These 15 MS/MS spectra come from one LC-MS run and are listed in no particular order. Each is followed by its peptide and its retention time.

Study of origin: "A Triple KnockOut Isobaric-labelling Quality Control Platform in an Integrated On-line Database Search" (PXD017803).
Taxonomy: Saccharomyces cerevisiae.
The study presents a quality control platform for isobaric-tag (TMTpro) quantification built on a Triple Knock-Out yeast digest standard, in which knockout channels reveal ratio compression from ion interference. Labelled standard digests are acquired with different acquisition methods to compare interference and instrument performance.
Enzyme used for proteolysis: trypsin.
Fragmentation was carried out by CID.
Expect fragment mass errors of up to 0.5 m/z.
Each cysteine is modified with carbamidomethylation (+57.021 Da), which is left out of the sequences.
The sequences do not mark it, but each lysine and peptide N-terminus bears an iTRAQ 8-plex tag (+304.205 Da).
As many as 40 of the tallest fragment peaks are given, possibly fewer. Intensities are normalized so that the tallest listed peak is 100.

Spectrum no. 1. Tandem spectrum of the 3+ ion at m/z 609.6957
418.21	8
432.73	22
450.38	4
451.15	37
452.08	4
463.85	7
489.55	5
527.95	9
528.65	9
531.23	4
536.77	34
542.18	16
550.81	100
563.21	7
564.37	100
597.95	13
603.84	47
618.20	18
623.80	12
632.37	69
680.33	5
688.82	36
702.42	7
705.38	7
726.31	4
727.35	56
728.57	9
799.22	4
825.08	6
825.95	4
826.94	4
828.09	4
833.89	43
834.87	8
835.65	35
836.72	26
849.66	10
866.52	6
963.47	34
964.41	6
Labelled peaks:
mz,ion
451.15,y1
564.37,y2
727.35,y3
563.21,y6^2+
705.38,y9^2+
418.21,b1
531.23,b2
702.42,b4
963.47,b6
550.81,b7^2+
632.37,b8^2+
688.82,b9^2+
432.73,y4^2+ or y8^3+
542.18,b7-NH3^2+ or b7-H2O^2+
623.80,b8-NH3^2+ or b8-H2O^2+
603.84,prec-H2O^3+
452.08,y1 iso1
964.41,b6 iso1
Call: ILGNFNHYLK (0.99)
RT: 29.2 min

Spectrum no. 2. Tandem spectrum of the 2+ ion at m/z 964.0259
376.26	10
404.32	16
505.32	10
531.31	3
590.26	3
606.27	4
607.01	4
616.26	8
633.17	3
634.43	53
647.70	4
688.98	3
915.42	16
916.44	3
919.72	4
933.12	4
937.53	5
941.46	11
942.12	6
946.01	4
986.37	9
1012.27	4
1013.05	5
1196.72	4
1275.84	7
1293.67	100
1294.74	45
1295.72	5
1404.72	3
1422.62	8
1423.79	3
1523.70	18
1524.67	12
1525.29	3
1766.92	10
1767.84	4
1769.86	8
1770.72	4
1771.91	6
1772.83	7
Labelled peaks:
mz,ion
531.31,y5
915.42,y9
986.37,y10
1196.72,y12
1293.67,y13
1422.62,y14
1523.70,y15
404.32,b1
505.32,b2
634.43,b3
941.46,b6
1275.84,y13-H2O
1404.72,y14-H2O
616.26,b3-H2O
376.26,a1
606.27,a3
916.44,y9 iso1
1294.74,y13 iso1
1423.79,y14 iso1
1524.67,y15 iso1
Call: VTEPPIAPESATTPGR (0.99)
RT: 13.8 min

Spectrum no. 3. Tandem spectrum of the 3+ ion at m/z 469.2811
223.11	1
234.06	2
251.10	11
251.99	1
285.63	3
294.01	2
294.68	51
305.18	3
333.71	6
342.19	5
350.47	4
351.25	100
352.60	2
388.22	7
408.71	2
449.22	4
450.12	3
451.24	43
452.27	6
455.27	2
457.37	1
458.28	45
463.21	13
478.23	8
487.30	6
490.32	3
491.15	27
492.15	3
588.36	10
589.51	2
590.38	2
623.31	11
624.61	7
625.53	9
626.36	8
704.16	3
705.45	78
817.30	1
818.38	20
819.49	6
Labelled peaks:
mz,ion
451.24,y1
588.36,y2
294.68,y2^2+
351.25,y3^2+
408.71,y4^2+
458.28,y5^2+
491.15,b2
705.45,b4
818.38,b5
478.23,b6^2+
449.22,y5-H2O^2+
452.27,y1 iso1
492.15,b2 iso1
589.51,y2 iso1
819.49,b5 iso1
Call: ADVDLHK (0.99)
RT: 6.8 min

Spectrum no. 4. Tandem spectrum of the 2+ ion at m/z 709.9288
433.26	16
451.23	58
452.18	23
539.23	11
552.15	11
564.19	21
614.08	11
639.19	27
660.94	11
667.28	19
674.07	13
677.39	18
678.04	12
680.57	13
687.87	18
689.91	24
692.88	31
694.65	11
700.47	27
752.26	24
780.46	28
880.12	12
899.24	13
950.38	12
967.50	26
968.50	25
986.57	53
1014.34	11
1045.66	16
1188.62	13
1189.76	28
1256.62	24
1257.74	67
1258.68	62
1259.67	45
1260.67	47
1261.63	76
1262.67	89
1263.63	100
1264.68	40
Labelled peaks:
mz,ion
451.23,y1
552.15,y2
752.26,y4
899.24,y5
986.57,y6
667.28,b3
780.46,b4
950.38,b6-H2O
433.26,b1 or y1-H2O
639.19,y3 or a3
452.18,y1 iso1
Call: QSFLSTK (0.99)
RT: 13.1 min

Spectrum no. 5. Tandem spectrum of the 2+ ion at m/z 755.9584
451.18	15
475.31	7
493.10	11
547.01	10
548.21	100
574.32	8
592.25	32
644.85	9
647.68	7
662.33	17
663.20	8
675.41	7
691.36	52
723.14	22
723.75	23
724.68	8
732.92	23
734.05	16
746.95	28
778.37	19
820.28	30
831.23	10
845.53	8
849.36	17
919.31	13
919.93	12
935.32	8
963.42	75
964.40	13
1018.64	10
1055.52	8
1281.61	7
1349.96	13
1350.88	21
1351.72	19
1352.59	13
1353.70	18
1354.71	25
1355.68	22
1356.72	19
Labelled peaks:
mz,ion
451.18,y1
548.21,y2
662.33,y3
820.28,y5
919.31,y6
1018.64,y7
493.10,b2
592.25,b3
691.36,b4
778.37,b5
849.36,b6
963.42,b7
475.31,b2-H2O
574.32,b3-H2O
935.32,a7
746.95,prec-H2O^2+
663.20,y3 iso1
964.40,b7 iso1
Call: STVVSANPK (0.99)
RT: 6.4 min

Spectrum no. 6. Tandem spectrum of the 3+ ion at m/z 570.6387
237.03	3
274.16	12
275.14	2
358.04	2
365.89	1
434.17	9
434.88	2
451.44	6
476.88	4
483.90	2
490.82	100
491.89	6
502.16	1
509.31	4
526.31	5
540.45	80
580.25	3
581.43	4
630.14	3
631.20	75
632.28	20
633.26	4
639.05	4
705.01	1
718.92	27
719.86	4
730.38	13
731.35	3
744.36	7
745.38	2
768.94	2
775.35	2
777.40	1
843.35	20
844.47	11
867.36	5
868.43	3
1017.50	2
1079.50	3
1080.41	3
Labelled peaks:
mz,ion
274.16,y2
631.20,y5
730.38,y6
867.36,y7
639.05,y10^2+
744.36,b3
843.35,b4
490.82,b5^2+
1079.50,b6
540.45,b6^2+
718.92,b9^2+
434.17,b1 or y7^2+
632.28,y5 iso1
731.35,y6 iso1
745.38,b3 iso1
844.47,b4 iso1
868.43,y7 iso1
1080.41,b6 iso1
Call: EFYVHVPMEVR (0.99)
RT: 23.4 min

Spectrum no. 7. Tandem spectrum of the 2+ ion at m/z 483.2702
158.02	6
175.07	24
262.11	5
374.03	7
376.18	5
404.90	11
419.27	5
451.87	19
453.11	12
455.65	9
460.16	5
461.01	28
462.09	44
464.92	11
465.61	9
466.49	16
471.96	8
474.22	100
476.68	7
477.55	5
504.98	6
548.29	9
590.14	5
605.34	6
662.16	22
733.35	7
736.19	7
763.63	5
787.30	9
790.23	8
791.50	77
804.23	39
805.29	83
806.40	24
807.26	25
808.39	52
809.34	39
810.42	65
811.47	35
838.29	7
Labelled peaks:
mz,ion
175.07,y1
461.01,b2
548.29,b3
605.34,b4
662.16,b5
791.50,b6
158.02,y1-NH3
474.22,prec-H2O^2+
Call: GVSGGER (0.95)
RT: 2.9 min

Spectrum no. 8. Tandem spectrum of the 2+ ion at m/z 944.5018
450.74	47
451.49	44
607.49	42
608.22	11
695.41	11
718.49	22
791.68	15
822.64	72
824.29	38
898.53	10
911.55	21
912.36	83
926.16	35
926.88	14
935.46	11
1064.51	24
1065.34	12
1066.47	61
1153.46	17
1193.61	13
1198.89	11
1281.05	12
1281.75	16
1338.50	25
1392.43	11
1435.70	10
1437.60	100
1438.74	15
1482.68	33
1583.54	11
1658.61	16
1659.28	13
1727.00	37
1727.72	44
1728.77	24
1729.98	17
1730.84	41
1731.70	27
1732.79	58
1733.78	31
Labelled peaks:
mz,ion
451.49,y1
607.49,y3
822.64,y5
1064.51,y7
1193.61,y8
1482.68,y10
695.41,b3
824.29,b4
1066.47,b6
1153.46,b7
1281.75,b8
1338.50,b9
1437.60,b10
718.49,y4-NH3
935.46,prec-H2O^2+
1065.34,y7 iso1
1438.74,b10 iso1
Call: TCEELESQGVK (0.99)
RT: 8.4 min

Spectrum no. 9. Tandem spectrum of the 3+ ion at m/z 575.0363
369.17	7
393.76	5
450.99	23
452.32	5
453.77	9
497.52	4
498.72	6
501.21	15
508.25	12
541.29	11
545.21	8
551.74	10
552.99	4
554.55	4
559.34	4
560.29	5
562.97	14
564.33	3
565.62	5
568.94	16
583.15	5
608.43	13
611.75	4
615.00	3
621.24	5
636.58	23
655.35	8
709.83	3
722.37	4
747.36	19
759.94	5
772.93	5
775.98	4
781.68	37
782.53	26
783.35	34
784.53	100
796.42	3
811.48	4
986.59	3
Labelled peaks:
mz,ion
508.25,y2
621.24,y3
722.37,y4
986.59,y6
369.17,b1^2+
501.21,b3^2+
551.74,b4^2+
608.43,b5^2+
636.58,b6^2+
450.99,y1 or b2^2+
568.94,prec-H2O^3+
Call: KYTTLGK (0.99)
RT: 8.8 min

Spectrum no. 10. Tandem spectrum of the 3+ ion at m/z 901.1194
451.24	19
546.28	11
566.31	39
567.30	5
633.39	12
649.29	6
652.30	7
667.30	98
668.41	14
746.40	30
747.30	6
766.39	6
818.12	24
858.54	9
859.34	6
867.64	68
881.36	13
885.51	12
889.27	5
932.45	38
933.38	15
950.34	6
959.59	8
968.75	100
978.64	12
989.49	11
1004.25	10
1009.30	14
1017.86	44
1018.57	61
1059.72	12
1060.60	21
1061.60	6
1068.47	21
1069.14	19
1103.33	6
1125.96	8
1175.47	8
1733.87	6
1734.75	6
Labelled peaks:
mz,ion
451.24,y1
566.31,y2
667.30,y3
766.39,y4
881.36,y5
885.51,y14^2+
978.64,y15^2+
546.28,b2
633.39,b3
746.40,b4
932.45,b5
989.49,b6
1060.60,b7
1175.47,b8
818.12,b12^2+
1733.87,b13
867.64,b13^2+
968.75,b15^2+
1017.86,b16^2+
1068.47,b17^2+
950.34,y6-H2O
858.54,b13-H2O^2+
959.59,b15-H2O^2+
1059.72,b17-H2O^2+
1125.96,b18^2+ or y18-H2O^2+
567.30,y2 iso1
668.41,y3 iso1
747.30,b4 iso1
933.38,b5 iso1
1061.60,b7 iso1
1734.75,b13 iso1
Call: QLSLWGADNDDDVSDVTDK (0.99)
RT: 32.6 min

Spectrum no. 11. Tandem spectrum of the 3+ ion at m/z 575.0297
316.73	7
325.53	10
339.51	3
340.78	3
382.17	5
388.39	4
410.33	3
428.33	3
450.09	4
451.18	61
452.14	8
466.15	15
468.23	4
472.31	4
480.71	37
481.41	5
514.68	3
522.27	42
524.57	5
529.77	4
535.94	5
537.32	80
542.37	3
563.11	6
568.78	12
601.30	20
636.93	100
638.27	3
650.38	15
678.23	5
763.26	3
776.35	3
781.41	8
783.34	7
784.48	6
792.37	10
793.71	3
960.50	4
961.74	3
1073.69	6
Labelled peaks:
mz,ion
451.18,y1
522.27,y2
325.53,y3^2+
763.26,y4
382.17,y4^2+
466.15,y6^2+
678.23,b3
792.37,b4
960.50,b6
480.71,b6^2+
1073.69,b7
601.30,b8^2+
636.93,b9^2+
537.32,a2 or b7^2+
650.38,y3 or a3
Call: FILNPALQAK (0.99)
RT: 33.8 min

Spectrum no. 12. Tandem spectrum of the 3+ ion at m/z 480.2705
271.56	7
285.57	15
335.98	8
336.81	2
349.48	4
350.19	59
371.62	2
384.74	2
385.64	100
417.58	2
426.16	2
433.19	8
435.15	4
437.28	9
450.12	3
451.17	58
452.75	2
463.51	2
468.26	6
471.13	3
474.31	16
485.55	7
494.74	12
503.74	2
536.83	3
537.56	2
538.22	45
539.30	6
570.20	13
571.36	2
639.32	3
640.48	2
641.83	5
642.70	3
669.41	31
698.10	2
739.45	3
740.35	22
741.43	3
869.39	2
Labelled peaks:
mz,ion
538.22,y2
669.41,y3
740.35,y4
869.39,y5
435.15,y5^2+
503.74,y6^2+
433.19,b1
570.20,b2
285.57,b2^2+
350.19,b3^2+
385.64,b4^2+
451.17,y1 or b5^2+
494.74,b6^2+ or y6-H2O^2+
474.31,prec-H2O^3+
539.30,y2 iso1
571.36,b2 iso1
741.43,y4 iso1
Call: QHEAMSK (0.99)
RT: 3.4 min

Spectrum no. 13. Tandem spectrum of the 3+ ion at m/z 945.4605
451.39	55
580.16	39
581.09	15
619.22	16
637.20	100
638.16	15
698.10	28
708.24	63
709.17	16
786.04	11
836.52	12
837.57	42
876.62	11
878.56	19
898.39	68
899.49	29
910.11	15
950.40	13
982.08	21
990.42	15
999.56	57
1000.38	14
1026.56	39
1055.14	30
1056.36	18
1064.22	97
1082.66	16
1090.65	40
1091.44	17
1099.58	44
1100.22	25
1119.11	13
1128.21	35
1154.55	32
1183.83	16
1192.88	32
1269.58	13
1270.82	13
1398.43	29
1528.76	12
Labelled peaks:
mz,ion
451.39,y1
580.16,y2
637.20,y3
708.24,y4
837.57,y5
950.40,y6
698.10,b3
898.39,b5
1026.56,b6
1154.55,b7
1269.58,b8
1398.43,b9
878.56,b12^2+
999.56,b14^2+
1064.22,b15^2+
1099.58,b16^2+
1128.21,b17^2+
1192.88,b18^2+
619.22,y3-H2O
990.42,b14-H2O^2+
1055.14,b15-H2O^2+
1090.65,b16-H2O^2+
1119.11,b17-H2O^2+
581.09,y2 iso1
638.16,y3 iso1
709.17,y4 iso1
899.49,b5 iso1
Call: FDMSLQQDEENNELEAGEK (0.99)
RT: 26.6 min

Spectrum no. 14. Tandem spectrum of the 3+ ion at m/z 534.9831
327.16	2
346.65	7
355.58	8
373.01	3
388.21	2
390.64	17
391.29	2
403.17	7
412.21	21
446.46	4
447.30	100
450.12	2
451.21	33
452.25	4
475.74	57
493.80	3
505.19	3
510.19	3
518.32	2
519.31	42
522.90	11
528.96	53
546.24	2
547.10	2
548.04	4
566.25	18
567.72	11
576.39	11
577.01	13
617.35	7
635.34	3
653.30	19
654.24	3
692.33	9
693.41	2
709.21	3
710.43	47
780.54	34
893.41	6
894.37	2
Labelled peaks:
mz,ion
451.21,y1
566.25,y2
653.30,y3
710.43,y4
355.58,y4^2+
412.21,y5^2+
493.80,y6^2+
546.24,b3
617.35,b4
390.64,b5^2+
893.41,b6
447.30,b6^2+
475.74,b7^2+
519.31,b8^2+
635.34,y3-H2O
692.33,y4-H2O
403.17,y5-H2O^2+
510.19,b8-H2O^2+
567.72,b9-H2O^2+
518.32,a3
577.01,b9^2+ or y8-H2O^2+
528.96,prec-H2O^3+
452.25,y1 iso1
654.24,y3 iso1
693.41,y4-H2O iso1
894.37,b6 iso1
Call: GALAYIGSDK (0.99)
RT: 19.6 min

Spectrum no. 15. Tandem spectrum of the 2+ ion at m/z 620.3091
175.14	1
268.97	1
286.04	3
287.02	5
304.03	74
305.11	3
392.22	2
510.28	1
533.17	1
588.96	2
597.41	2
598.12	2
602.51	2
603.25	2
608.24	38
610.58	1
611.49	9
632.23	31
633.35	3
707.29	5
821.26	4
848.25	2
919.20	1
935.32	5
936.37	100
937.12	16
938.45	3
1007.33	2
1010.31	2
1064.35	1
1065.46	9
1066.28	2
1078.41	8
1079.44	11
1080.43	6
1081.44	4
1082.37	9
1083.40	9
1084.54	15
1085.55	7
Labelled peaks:
mz,ion
304.03,y2
632.23,y5
848.25,y7
608.24,b3
707.29,b4
821.26,b5
936.37,b6
1065.46,b7
286.04,y2-H2O
287.02,y2-NH3
611.49,prec-H2O^2+
633.35,y5 iso1
1066.28,b7 iso1
Call: STDVNDER (0.99)
RT: 3.1 min